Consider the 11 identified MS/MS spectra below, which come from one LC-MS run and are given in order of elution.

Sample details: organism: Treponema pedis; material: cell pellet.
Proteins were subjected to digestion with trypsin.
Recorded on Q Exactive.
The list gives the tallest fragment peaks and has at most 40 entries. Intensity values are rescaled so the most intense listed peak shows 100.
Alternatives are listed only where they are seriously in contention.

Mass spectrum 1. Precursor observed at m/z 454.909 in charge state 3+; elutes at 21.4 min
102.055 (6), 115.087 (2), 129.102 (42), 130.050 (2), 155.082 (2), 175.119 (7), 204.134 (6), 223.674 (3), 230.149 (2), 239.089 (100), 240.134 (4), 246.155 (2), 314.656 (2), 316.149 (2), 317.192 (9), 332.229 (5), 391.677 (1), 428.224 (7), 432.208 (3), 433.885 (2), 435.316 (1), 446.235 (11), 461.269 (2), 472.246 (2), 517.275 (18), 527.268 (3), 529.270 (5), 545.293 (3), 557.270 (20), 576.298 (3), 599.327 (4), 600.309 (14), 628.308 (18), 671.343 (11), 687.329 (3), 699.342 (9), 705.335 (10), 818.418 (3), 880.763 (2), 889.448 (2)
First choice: TKSDIIEDEKGK, probability 90%
Monoisotopic mass: 1361.7038 Da
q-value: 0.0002
Observed mass: 1361.705 Da
Fragment ions:
204.134,y2 +GK
332.229,y3 +K
461.269,y4 +E
576.298,y5 +D
705.335,y6 +E
818.418,y7 +I
230.149,b2 +TK
432.208,b4 +SD
545.293,b5 +I
129.102,y1-H2O
687.329,y6-H2O
102.055,immonium E
Likely interfering peptide: RAEAEAAM(+15.99)AEAAR [z=3] - y1 175.119, y2 246.155, y3 317.192, b4 428.224, y4 446.235, y5 517.275, b5 557.270, b6 628.308, b7 699.342

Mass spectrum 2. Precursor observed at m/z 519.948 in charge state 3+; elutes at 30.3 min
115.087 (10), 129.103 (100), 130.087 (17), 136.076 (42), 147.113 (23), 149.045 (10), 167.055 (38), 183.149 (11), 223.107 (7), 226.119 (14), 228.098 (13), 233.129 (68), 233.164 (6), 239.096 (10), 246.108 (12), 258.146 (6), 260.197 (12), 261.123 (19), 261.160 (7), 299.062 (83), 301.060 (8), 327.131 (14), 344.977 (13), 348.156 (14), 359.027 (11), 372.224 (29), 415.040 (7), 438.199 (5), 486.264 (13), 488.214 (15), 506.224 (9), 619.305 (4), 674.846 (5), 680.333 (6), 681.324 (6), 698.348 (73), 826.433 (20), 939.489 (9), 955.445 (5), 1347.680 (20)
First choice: IPYSSAIKPDNPQK, probability 99%
Monoisotopic mass: 1556.8199 Da
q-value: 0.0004
Observed mass: 1556.822 Da
Fragment ions:
147.113,y1 +K
372.224,y3 +PQ
486.264,y4 +N
698.348,y6 +PD
826.433,y7 +K
1347.680,y12
619.305,b6
129.103,y1-H2O
130.087,y1-NH3
258.146,y2-NH3
680.333,y6-H2O
681.324,y6-NH3
183.149,a2
228.098,int(SSA-H2O)
246.108,int(SSA)
327.131,int(PDN)
348.156,int(PYS)
506.224,int(PYSSA)
136.076,immonium Y

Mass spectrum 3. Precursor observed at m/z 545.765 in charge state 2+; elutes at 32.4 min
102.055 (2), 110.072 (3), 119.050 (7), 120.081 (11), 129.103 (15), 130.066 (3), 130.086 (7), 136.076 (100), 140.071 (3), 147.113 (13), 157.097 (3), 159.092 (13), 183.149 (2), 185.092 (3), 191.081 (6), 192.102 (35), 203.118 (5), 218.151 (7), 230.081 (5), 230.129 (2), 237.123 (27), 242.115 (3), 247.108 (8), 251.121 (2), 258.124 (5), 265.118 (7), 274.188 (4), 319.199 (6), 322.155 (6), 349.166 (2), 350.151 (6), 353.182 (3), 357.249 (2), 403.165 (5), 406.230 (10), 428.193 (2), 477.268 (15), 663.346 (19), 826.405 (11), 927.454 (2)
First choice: YTYWASTAK, probability 99%
Monoisotopic mass: 1089.5131 Da
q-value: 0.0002
Observed mass: 1089.515 Da
Fragment ions:
147.113,y1 +K
218.151,y2 +A
319.199,y3 +T
406.230,y4 +S
477.268,y5 +A
663.346,y6 +W
826.405,y7 +Y
927.454,y8 +T
265.118,b2 +YT
129.103,y1-H2O
130.086,y1-NH3
230.129,y5-H2O++
247.108,b2-H2O
237.123,a2
258.124,int(WA)
322.155,int(YW-CO)
350.151,int(YW)
136.076,immonium Y
159.092,immonium W

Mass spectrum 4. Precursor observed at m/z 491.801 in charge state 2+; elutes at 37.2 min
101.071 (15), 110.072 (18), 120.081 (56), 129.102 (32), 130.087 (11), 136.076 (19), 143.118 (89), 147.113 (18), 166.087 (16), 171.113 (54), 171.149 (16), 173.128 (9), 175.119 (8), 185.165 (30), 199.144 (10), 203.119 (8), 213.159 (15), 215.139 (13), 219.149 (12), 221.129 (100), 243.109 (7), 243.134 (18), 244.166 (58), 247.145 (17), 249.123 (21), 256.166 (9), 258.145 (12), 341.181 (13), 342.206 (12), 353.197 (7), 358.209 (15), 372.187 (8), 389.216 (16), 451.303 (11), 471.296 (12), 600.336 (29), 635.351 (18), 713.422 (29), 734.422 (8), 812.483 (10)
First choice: AVVIELNPK, probability 99%
Monoisotopic mass: 981.5859 Da
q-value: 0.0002
Observed mass: 981.587 Da
Fragment ions:
147.113,y1 +K
244.166,y2 +P
358.209,y3 +N
471.296,y4 +L
600.336,y5 +E
713.422,y6 +I
812.483,y7 +V
171.113,b2 +AV
129.102,y1-H2O
130.087,y1-NH3
341.181,y3-NH3
143.118,a2
342.206,int(VIE)

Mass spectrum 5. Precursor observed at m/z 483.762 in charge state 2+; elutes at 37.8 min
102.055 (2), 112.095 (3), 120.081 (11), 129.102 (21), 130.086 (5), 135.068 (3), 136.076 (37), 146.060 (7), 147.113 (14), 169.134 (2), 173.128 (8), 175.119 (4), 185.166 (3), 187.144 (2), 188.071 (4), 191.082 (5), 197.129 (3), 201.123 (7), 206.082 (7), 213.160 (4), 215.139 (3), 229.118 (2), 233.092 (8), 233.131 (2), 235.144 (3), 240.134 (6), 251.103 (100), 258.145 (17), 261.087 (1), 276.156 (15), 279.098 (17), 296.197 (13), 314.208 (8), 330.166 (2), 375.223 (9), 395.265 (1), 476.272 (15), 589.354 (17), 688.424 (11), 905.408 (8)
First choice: DYVLTVEK, probability 99%
Monoisotopic mass: 965.5070 Da
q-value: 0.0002
Observed mass: 965.509 Da
Fragment ions:
147.113,y1 +K
276.156,y2 +E
375.223,y3 +V
476.272,y4 +T
589.354,y5 +L
688.424,y6 +V
279.098,b2 +DY
129.102,y1-H2O
130.086,y1-NH3
258.145,y2-H2O
261.087,b2-H2O
251.103,a2
173.128,int(TV-CO)
185.166,int(VL-CO)
187.144,int(LT-CO)
197.129,int(LT-H2O)
201.123,int(TV)
213.160,int(VL)
215.139,int(LT)
229.118,int(VE)
296.197,int(VLT-H2O)
314.208,int(VLT)
330.166,int(TVE)
102.055,immonium E
136.076,immonium Y

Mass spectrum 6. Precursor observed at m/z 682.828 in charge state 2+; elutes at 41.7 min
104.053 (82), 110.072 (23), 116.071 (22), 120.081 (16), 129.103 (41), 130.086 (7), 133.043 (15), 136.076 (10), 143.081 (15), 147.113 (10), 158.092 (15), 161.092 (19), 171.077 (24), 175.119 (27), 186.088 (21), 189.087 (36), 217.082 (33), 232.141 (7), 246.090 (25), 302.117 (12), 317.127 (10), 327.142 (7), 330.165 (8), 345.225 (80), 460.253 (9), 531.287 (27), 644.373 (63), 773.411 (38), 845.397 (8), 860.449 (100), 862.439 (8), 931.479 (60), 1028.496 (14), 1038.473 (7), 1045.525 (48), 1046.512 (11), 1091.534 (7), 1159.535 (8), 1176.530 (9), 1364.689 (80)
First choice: STMNASEIADLGR, probability 99%
Monoisotopic mass: 1363.6402 Da
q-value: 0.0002
Observed mass: 1363.641 Da
Fragment ions:
175.119,y1 +R
232.141,y2 +G
345.225,y3 +L
460.253,y4 +D
531.287,y5 +A
644.373,y6 +I
773.411,y7 +E
860.449,y8 +S
931.479,y9 +A
1045.525,y10 +N
189.087,b2 +ST
158.092,y1-NH3
1028.496,y10-NH3
1159.535,y11-NH3
171.077,b2-H2O
302.117,b3-H2O
161.092,a2
186.088,int(NA)
217.082,int(SE)
246.090,int(MN)
317.127,int(MNA)
330.165,int(SEI)
104.053,immonium M

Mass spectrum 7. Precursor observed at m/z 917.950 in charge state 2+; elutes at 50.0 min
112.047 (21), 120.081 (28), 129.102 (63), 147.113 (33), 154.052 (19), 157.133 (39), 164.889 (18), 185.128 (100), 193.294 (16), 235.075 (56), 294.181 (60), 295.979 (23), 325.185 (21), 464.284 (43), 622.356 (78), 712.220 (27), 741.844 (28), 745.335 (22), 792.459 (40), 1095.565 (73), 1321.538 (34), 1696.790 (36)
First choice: LAASM(+15.99)SYTSDGISAGIFK, probability 90%
Monoisotopic mass: 1833.8819 Da
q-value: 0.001
Observed mass: 1833.885 Da
Fragment ions:
147.113,y1 +K
294.181,y2 +F
464.284,y4 +GI
622.356,y6 +SA
792.459,y8 +GI
1095.565,y11 +TSD
185.128,b2 +LA
129.102,y1-H2O
325.185,b4-H2O
157.133,a2
235.075,int(SM(+15.99))
120.081,immonium F

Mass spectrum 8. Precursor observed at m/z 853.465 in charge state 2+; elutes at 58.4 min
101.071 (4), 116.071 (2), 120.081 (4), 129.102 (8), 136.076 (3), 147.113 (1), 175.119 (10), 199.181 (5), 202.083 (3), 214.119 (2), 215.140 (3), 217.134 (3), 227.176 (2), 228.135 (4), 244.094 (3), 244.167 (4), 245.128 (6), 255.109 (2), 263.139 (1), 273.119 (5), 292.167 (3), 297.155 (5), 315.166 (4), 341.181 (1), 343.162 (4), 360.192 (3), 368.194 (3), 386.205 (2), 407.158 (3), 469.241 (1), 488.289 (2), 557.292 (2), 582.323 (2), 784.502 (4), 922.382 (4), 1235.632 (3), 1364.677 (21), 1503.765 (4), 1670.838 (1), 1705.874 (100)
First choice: INSAITIVNEYKPFP, probability 99%
Monoisotopic mass: 1704.9087 Da
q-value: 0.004
Observed mass: 1704.915 Da
Fragment ions:
116.071,y1 +P
263.139,y2 +F
360.192,y3 +P
488.289,y4 +K
228.135,b2 +IN
315.166,b3 +S
386.205,b4 +A
245.128,y2-H2O
297.155,b3-H2O
368.194,b4-H2O
582.323,b6-H2O
120.081,immonium F
136.076,immonium Y

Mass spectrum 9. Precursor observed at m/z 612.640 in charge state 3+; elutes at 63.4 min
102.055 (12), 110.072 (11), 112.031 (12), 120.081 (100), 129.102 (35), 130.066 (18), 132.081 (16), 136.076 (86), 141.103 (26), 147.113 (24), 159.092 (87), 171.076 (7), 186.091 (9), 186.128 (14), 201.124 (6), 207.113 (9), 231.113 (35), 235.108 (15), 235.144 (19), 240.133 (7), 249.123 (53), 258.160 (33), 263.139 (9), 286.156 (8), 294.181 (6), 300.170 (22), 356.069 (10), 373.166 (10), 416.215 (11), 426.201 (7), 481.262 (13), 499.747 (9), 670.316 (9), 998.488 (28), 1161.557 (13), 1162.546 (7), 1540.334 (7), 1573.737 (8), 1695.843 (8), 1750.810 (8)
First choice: EFLWVYAEKDFNFK, probability 90%
Monoisotopic mass: 1834.8930 Da
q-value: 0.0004
Observed mass: 1834.898 Da
Fragment ions:
147.113,y1 +K
294.181,y2 +F
670.316,y5 +DFN
998.488,y8 +AEK
499.747,y8++
1161.557,y9 +Y
129.102,y1-H2O
102.055,a1
249.123,a2
207.113,int(YA-CO)
235.108,int(YA)
235.144,int(VY-CO)
258.160,int(WV-CO)
263.139,int(VY)
286.156,int(WV)
300.170,int(LW)
120.081,immonium F
136.076,immonium Y
159.092,immonium W

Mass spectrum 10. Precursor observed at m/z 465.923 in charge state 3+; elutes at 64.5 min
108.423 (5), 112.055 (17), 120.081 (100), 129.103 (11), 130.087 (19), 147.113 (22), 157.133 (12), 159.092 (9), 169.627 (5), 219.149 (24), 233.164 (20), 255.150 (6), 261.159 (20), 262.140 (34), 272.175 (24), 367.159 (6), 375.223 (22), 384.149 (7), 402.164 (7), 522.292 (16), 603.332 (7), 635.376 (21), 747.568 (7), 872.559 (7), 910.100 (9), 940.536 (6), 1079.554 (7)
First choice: FVDGSAALLFLDK, probability 90%
Monoisotopic mass: 1394.7446 Da
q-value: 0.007
Observed mass: 1394.747 Da
Fragment ions:
147.113,y1 +K
262.140,y2 +D
375.223,y3 +L
522.292,y4 +F
635.376,y5 +L
129.103,y1-H2O
130.087,y1-NH3
219.149,a2
233.164,int(LF-CO)
261.159,int(LF)
120.081,immonium F

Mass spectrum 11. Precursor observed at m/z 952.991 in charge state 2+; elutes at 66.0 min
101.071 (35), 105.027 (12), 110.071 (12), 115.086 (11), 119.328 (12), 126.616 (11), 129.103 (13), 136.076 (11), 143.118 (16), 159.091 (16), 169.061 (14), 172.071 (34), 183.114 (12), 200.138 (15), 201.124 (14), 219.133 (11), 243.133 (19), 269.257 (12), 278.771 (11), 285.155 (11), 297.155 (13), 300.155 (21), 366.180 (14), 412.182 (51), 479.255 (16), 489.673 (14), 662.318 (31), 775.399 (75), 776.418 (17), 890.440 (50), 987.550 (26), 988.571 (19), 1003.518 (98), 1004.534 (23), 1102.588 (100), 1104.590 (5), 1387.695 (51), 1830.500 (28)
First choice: DPQAIHIDLVNGNIEGLS, probability 90%
Monoisotopic mass: 1903.9640 Da
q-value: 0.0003
Observed mass: 1903.967 Da
Fragment ions:
219.133,y2 +LS
412.182,b4
890.440,b8
1003.518,b9 +L
1102.588,b10 +V
1387.695,b13 +NGN
201.124,y2-H2O
172.071,int(NG)
243.133,int(IE)
285.155,int(GNI)
297.155,int(PQA)
300.155,int(IEG)
101.071,immonium Q
110.071,immonium H